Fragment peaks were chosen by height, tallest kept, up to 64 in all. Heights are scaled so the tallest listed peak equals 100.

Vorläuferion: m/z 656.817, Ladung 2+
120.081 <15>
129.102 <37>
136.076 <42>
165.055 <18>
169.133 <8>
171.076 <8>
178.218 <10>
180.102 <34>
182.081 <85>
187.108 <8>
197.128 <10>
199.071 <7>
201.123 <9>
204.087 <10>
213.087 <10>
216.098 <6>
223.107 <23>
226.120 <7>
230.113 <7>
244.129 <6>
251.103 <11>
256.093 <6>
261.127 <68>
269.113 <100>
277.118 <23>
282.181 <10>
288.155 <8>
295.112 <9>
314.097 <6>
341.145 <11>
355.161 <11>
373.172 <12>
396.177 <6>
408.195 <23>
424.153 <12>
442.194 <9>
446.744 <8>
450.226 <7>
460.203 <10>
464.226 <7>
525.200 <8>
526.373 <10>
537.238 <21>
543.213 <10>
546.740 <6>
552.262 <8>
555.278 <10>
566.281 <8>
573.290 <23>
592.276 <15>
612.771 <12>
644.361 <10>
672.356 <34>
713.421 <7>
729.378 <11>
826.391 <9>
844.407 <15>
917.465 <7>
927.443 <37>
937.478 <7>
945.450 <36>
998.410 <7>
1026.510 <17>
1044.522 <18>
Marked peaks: 182.081 = y1 +Y, 269.113 = y2 +S, 460.203 = b4, 573.290 = b5 +L, 672.356 = b6 +V, 729.378 = b7 +G, 844.407 = b8 +D, 945.450 = b9 +T, 1044.522 = b10 +V, 566.281 = b11++ +S, 251.103 = y2-H2O, 314.097 = b3-H2O, 442.194 = b4-H2O, 555.278 = b5-H2O, 826.391 = b8-H2O, 927.443 = b9-H2O, 464.226 = b9-H2O++, 1026.510 = b10-H2O, 644.361 = a6, 187.108 = internal-VS, 201.123 = internal-TV, 288.155 = internal-TVS, 373.172 = internal-VGDT, 136.076 = imm Y
Rank 1: DSEKLVGDTVSY, almost certain
Modified residues: none
Chemical formula: C56H89N13O23
Theoretical neutral mass: 1311.6194 Da
Share of listed intensity explained: 50%
Cleavages seen: 8 of 11
Protein match: Sodium-dependent phosphate transporter 2 (SLC20A2, Q08357)
Precursor neutral mass: 1311.619 Da
Order not shown by the fragments: D1-K4

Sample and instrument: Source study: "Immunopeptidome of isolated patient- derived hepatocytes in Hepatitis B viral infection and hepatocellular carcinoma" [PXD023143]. The sample under study is from Homo sapiens. Experimental condition: extract: HLA-I bound peptides (immunoprecipitation). No protease was added before measurement. Acquisition: HCD on Orbitrap Fusion Lumos.